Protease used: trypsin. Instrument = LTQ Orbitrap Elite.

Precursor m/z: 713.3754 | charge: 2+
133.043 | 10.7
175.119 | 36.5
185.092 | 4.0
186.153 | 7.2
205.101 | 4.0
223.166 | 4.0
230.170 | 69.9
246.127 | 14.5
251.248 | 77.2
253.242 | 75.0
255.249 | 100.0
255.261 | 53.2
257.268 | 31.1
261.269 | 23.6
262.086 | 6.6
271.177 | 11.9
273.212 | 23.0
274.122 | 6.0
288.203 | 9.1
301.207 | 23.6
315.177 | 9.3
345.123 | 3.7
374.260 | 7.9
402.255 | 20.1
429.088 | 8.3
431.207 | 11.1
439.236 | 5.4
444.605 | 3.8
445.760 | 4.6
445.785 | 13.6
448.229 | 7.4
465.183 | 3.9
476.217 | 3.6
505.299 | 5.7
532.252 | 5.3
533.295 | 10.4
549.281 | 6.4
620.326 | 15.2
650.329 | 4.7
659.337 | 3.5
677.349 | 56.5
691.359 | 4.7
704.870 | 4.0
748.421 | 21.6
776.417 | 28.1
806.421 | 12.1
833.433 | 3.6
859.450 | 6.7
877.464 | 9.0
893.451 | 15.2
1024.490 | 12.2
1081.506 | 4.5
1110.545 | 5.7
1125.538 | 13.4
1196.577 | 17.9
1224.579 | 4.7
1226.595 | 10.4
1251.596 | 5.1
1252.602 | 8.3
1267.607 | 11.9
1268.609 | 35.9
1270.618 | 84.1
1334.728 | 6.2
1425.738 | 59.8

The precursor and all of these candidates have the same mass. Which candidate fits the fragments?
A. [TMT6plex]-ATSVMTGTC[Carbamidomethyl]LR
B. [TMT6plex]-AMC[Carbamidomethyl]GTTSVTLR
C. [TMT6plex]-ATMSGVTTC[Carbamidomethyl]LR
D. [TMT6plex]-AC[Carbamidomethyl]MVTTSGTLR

[TMT6plex]-ATMSGVTTC[Carbamidomethyl]LR, candidate C.

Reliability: high
Assigned peaks: 175.119 (y1), 288.203 (y2), 448.229 (y3), 549.281 (y4), 650.329 (y5), 806.421 (y7), 893.451 (y8), 1024.490 (y9), 1125.538 (y10), 301.207 (b1), 402.255 (b2), 533.295 (b3), 620.326 (b4), 677.349 (b5), 776.417 (b6), 877.464 (b7), 271.177 (y2-NH3), 431.207 (y3-NH3), 532.252 (y4-NH3), 659.337 (b5-H2O), 859.450 (b7-H2O), 273.212 (a1), 374.260 (a2), 505.299 (a3), 748.421 (a6), 1425.738 (precursor), 476.217 (internal TTC[Carbamidomethyl]L), 133.043 (imm. C(cam)), 230.170 (cleaved tag)